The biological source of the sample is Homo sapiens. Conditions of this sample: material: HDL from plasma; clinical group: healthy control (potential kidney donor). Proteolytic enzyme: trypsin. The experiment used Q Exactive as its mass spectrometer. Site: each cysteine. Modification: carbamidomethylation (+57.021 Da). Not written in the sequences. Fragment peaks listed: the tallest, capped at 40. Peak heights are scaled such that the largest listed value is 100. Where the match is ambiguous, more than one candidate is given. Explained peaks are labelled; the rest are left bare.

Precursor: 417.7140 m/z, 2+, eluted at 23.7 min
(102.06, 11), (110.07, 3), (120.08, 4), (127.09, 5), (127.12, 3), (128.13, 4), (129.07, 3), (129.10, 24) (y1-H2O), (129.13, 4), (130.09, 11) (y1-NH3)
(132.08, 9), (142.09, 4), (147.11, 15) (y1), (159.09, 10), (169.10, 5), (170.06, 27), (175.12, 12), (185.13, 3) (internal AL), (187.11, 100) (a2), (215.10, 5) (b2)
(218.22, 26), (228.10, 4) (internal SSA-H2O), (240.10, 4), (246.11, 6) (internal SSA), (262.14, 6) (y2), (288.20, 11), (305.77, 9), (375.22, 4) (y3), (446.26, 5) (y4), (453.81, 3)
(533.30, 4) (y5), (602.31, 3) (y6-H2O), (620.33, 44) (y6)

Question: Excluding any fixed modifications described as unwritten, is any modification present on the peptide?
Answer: No modifications to list.

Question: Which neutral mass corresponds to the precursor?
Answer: M = (m/z − 1.00728) × 2 = 833.413 Da.

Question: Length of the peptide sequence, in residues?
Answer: 8 residues.

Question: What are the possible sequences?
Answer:
1. DVSSALDK 99%

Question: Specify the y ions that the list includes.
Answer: y1, y2, y3, y4, y5 and y6.

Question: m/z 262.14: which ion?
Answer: m/z 262.14 represents y2, namely the last 2 residues (DK), charge 1+.

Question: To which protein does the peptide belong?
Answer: Apolipoprotein C-I (APOC1, P02654), residues 29 to 36.

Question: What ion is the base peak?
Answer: m/z 187.11 is labelled a2, which refers to the first 2 residues (DV), charge 1+, minus CO.